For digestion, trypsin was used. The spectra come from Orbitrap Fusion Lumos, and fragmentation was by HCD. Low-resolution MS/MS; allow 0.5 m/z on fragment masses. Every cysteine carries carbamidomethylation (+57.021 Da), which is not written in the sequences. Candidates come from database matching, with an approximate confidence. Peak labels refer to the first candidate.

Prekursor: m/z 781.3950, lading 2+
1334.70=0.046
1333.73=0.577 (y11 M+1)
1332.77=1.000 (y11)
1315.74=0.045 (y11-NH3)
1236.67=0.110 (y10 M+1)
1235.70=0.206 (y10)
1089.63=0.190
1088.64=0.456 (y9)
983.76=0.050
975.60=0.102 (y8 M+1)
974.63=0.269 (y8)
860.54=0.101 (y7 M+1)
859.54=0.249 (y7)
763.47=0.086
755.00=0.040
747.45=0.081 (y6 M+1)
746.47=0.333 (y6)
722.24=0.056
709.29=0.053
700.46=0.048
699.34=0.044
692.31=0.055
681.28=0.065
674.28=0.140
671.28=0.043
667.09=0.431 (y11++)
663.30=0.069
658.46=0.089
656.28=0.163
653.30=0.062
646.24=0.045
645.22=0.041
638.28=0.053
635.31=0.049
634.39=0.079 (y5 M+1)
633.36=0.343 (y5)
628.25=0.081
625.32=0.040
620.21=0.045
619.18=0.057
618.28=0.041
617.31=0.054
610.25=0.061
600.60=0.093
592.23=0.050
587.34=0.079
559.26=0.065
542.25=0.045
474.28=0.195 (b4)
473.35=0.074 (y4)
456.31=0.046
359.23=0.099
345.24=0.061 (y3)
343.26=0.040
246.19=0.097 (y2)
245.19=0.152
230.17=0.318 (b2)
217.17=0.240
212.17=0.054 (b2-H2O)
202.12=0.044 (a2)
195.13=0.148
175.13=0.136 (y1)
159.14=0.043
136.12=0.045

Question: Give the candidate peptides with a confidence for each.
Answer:
- TQPFNDLICQVAR: 0.99

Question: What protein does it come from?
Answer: Paraflagellar rod component (Tb10.6k15.0810, Q38A18), residues 4 to 16.

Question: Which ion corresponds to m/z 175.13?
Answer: The identity of the m/z 175.13 peak is y1: the last residue (R), charge 1+.